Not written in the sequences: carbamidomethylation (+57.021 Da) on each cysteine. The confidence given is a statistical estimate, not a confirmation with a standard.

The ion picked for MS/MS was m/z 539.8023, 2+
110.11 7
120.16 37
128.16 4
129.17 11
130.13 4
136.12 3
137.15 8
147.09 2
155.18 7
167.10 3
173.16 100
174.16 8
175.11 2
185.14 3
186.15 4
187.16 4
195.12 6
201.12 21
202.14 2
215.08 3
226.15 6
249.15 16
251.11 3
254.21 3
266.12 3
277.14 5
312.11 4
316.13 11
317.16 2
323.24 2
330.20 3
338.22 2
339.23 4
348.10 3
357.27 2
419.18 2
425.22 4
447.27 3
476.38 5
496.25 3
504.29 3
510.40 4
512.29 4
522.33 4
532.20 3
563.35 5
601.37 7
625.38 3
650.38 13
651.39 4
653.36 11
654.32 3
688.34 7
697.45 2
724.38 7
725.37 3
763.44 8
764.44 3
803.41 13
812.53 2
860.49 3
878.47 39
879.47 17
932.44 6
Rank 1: TVDLSSHLAK(+8.01), high
Modifications: a heavy SILAC label on K10 | Elemental formula: C40[13C]6H79N11[15N]2O16 | Calculated mass: 1077.5910 Da | Precursor mass error: -0.9 ppm | Intensity explained: 52% | Source protein: Dolichyl-diphosphooligosaccharide--protein glycosyltransferase subunit 1 (RPN1, P04843)
Peak identities: 155.18 = y1 | 226.15 = y2 | 339.23 = y3 | 476.38 = y4 | 563.35 = y5 | 650.38 = y6 | 763.44 = y7 | 878.47 = y8 | 201.12 = b2 | 316.13 = b3 | 137.15 = y1-H2O | 860.49 = y8-H2O | 173.16 = a2 | 110.11 = immonium H | 651.39 = y6 isotope | 764.44 = y7 isotope | 879.47 = y8 isotope

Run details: The sample derives from Homo sapiens. For these measurements the instrument was Orbitrap Fusion. Fragment masses are of low resolution, good to about 0.5 m/z.